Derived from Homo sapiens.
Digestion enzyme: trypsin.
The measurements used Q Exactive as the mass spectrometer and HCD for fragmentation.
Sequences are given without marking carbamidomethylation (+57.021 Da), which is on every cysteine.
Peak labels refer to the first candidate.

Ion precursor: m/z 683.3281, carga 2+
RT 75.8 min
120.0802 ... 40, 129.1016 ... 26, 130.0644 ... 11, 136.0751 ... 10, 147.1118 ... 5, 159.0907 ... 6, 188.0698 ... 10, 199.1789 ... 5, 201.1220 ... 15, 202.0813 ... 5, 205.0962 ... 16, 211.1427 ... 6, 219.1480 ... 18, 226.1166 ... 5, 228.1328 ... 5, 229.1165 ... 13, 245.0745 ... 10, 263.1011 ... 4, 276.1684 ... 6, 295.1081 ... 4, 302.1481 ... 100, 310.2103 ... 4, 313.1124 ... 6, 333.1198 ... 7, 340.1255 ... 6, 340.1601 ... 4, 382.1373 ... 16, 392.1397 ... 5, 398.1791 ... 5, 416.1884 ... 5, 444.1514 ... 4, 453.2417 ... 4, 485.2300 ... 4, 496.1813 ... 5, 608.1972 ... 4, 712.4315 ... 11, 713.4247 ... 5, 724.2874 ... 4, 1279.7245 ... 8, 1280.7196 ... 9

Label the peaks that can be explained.
302.1481 (y2+) | 382.1373 (int. SMY) | 205.0962 (y1+) | 201.1220 (a2+) | 229.1165 (b2+) | 136.0751 (immonium Y) | 333.1198 (int. NSM) | 159.0907 (immonium W) | 416.1884 (y3+) | 398.1791 (y3-H2O+) | 496.1813 (int. NSMY) | 724.2874 (b6+)

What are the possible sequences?
  VENSMYIINPW (0.99)